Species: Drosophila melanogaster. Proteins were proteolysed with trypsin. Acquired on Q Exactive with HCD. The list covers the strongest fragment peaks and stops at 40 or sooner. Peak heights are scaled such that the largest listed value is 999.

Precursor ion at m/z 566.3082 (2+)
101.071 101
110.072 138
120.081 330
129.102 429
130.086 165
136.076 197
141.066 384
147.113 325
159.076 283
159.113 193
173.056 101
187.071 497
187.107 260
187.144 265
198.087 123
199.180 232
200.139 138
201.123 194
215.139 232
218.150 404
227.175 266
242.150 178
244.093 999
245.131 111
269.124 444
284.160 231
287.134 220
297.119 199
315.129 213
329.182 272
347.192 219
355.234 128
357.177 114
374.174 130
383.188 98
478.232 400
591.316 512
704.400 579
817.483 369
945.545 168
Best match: ADGALLLMEAK, probability 99%
Mods: none
Formula: C49H86N12O16S
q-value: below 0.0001
Protein's organism: Drosophila melanogaster
Observed mass: 1130.602 Da
Fragment matches:
244.093  b3
704.400  y6
591.316  y5
187.071  b2
129.102  y1-H2O
218.150  y2
478.232  y4
817.483  y7
147.113  y1
159.076  a2
329.182  y3-H2O
227.175  int. LL
199.180  int. LL-CO
287.134  a4
347.192  y3
315.129  b4
297.119  b4-H2O
201.123  y2-NH3
242.150  int. GAL
945.545  y9
130.086  y1-NH3
200.139  y2-H2O
374.174  int. LME
355.234  int. GALL
357.177  int. DGAL
245.131  int. LM
173.056  int. DG